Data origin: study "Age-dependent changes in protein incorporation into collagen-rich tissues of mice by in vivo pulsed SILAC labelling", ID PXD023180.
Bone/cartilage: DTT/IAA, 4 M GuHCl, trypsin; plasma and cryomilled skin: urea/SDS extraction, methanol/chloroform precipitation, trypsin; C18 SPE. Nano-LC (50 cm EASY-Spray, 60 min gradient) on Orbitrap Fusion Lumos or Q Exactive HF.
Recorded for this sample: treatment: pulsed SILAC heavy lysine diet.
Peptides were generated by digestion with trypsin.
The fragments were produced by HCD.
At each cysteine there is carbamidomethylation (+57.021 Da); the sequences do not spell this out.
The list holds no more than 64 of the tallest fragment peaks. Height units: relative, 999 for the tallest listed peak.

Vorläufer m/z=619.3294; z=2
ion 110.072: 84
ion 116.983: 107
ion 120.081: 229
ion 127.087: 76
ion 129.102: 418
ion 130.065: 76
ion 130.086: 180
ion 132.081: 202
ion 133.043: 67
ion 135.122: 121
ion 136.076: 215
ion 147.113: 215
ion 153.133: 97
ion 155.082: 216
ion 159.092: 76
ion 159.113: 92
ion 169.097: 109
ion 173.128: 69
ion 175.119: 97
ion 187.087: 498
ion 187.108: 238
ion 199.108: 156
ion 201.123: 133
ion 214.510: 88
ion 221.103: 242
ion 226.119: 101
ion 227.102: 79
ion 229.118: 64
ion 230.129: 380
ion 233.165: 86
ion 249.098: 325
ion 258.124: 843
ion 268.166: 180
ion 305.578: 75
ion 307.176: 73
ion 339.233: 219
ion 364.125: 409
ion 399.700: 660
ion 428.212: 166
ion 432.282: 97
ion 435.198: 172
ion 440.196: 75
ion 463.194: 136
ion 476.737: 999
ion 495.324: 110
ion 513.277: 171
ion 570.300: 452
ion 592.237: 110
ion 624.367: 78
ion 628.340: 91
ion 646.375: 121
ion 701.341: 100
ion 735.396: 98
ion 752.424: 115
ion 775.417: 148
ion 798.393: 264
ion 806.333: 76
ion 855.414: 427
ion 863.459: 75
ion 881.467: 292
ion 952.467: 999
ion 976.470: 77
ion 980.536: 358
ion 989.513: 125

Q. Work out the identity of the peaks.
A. 135.122 is y1-18 | 153.133 is y1 | 159.092 is immonium W | 230.129 is a2 | 258.124 is b2 | 339.233 is y3 | 495.324 is y5 | 624.367 is y6 | 735.396 is y7-17 | 752.424 is y7 | 863.459 is y8-18 | 881.467 is y8 | 980.536 is y9

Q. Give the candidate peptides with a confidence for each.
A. AWVEQEGVSVK[Label:13C(6)]
Est. probability: 99%
Alternatives: none close

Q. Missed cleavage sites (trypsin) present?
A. None present.

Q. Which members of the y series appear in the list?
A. y1, y3, y5, y6, y7, y8 and y9.

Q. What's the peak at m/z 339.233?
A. m/z 339.233, ion y3, the last 3 residues (SVK), charge 1+.